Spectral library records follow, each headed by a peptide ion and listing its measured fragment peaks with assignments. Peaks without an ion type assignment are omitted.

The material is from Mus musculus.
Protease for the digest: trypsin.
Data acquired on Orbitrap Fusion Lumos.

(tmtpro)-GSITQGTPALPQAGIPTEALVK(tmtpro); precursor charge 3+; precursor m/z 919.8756
```text
Peak: 141.103 / 15 (int. PA-CO)
Peak: 169.098 / 30 (int. PA)
Peak: 198.125 / 17 (int. PQ-CO)
Peak: 199.108 / 22 (int. TP)
Peak: 226.120 / 46 (int. PQ)
Peak: 297.157 / 26 (int. PQA)
Peak: 305.217 / 18 (intact tag)
Peak: 354.178 / 36 (int. PQAG)
Peak: 399.188 / 22 (int. PTEA)
Peak: 451.321 / 100 (y1)
Peak: 550.395 / 38 (y2)
Peak: 562.353 / 43 (b3)
Peak: 663.394 / 19 (b4)
Peak: 734.519 / 20 (y4)
Peak: 791.463 / 24 (b5)
Peak: 848.485 / 35 (b6)
Peak: 949.535 / 64 (b7)
Peak: 1061.640 / 64 (y7)
Peak: 1117.626 / 30 (b9)
Peak: 1230.711 / 28 (b10)
```
Conf.: 99%

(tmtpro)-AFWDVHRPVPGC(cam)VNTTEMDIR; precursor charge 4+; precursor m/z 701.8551
```text
Peak: 104.054 / 6 (immonium M)
Peak: 110.072 / 27 (immonium H)
Peak: 120.081 / 10 (immonium F)
Peak: 159.092 / 18 (immonium W)
Peak: 175.120 / 34 (y1)
Peak: 271.178 / 6 (y2-NH3)
Peak: 288.204 / 100 (y2)
Peak: 305.216 / 7 (intact tag)
Peak: 315.112 / 7 (int. PGC(cam))
Peak: 376.253 / 18 (b1)
Peak: 523.324 / 21 (b2)
Peak: 534.271 / 14 (y4)
Peak: 600.319 / 8 (b7-NH3²⁺)
Peak: 608.835 / 16 (b7²⁺)
Peak: 657.363 / 6 (b8²⁺)
Peak: 663.313 / 21 (y5)
Peak: 706.894 / 39 (b9²⁺)
Peak: 764.361 / 26 (y6)
Peak: 783.933 / 29 (b11²⁺)
Peak: 824.430 / 42 (b4)
Peak: 863.948 / 21 (b12²⁺)
Peak: 865.410 / 23 (y7)
Peak: 923.497 / 7 (b5)
Peak: 962.428 / 12 (y8-NH3)
Peak: 979.453 / 24 (y8)
```
Conf.: 99%

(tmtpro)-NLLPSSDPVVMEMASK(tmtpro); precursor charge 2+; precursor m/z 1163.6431
```text
Peak: 305.217 / 23 (intact tag)
Peak: 387.149 / 15 (int. PSSD)
Peak: 419.258 / 67 (b1)
Peak: 451.320 / 23 (y1)
Peak: 504.351 / 43 (a2)
Peak: 532.346 / 100 (b2)
Peak: 609.387 / 14 (y3)
Peak: 617.435 / 17 (a3)
Peak: 645.429 / 78 (b3)
Peak: 740.423 / 21 (y4)
Peak: 869.467 / 11 (y5)
Peak: 1000.520 / 15 (y6)
Peak: 1031.580 / 26 (b7)
Peak: 1295.705 / 20 (y9)
```
Conf.: 99%

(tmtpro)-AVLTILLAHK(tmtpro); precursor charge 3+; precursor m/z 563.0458
```text
Peak: 110.072 / 46 (immonium H)
Peak: 294.694 / 38 (y2²⁺)
Peak: 305.216 / 21 (intact tag)
Peak: 330.213 / 7 (y3²⁺)
Peak: 376.253 / 21 (b1)
Peak: 451.322 / 100 (y1)
Peak: 475.322 / 38 (b2)
Peak: 659.419 / 32 (y3)
Peak: 671.444 / 53 (b4-H2O)
Peak: 689.454 / 84 (b4)
Peak: 772.505 / 16 (y4)
Peak: 784.525 / 24 (b5-H2O)
Peak: 802.540 / 41 (b5)
Peak: 915.624 / 23 (b6)
```
Conf.: 99%

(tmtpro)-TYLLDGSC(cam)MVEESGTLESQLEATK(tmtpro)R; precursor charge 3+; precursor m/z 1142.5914
```text
Peak: 104.053 / 16 (immonium M)
Peak: 175.120 / 26 (y1)
Peak: 229.120 / 11 (int. LD)
Peak: 305.216 / 20 (intact tag)
Peak: 406.264 / 42 (b1)
Peak: 541.334 / 12 (a2)
Peak: 551.318 / 9 (b2-H2O)
Peak: 569.328 / 60 (b2)
Peak: 618.871 / 11 (y8²⁺)
Peak: 654.418 / 20 (a3)
Peak: 682.413 / 100 (b3)
Peak: 708.473 / 11 (y3)
Peak: 762.483 / 8 (y4-NH3)
Peak: 779.509 / 28 (y4)
Peak: 795.498 / 59 (b4)
Peak: 862.487 / 9 (y13²⁺)
Peak: 908.551 / 24 (y5)
Peak: 910.526 / 67 (b5)
Peak: 967.547 / 17 (b6)
Peak: 1021.633 / 18 (y6)
Peak: 1036.572 / 16 (b7-H2O)
Peak: 1054.580 / 25 (b7)
Peak: 1149.697 / 11 (y7)
Peak: 1186.616 / 10 (a8)
Peak: 1214.613 / 23 (b8)
Peak: 1236.729 / 37 (y8)
Peak: 1345.655 / 13 (b9)
Peak: 1365.770 / 22 (y9)
Peak: 1478.861 / 13 (y10)
Peak: 1723.964 / 9 (y13)
```
Conf.: 99%

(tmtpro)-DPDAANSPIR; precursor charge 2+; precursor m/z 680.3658
```text
Peak: 112.087 / 2 (immonium R-NH3)
Peak: 158.094 / 3 (y1-NH3)
Peak: 175.120 / 17 (y1)
Peak: 305.217 / 3 (intact tag)
Peak: 355.163 / 2 (int. PDAA)
Peak: 368.231 / 10 (y3-NH3)
Peak: 385.257 / 4 (y3)
Peak: 420.242 / 21 (b1)
Peak: 455.266 / 3 (y4-NH3)
Peak: 469.205 / 2 (int. PDAAN)
Peak: 472.292 / 3 (y4)
Peak: 556.235 / 3 (int. PDAANS)
Peak: 569.305 / 2 (y5-NH3)
Peak: 632.324 / 7 (b3)
Peak: 703.362 / 7 (b4)
Peak: 711.377 / 2 (y7-NH3)
Peak: 728.407 / 48 (y7)
Peak: 774.399 / 4 (b5)
Peak: 843.427 / 2 (y8)
Peak: 888.440 / 3 (b6)
Peak: 922.485 / 4 (y9-H2O)
Peak: 923.461 / 5 (y9-NH3)
Peak: 940.488 / 100 (y9)
```
Conf.: 99%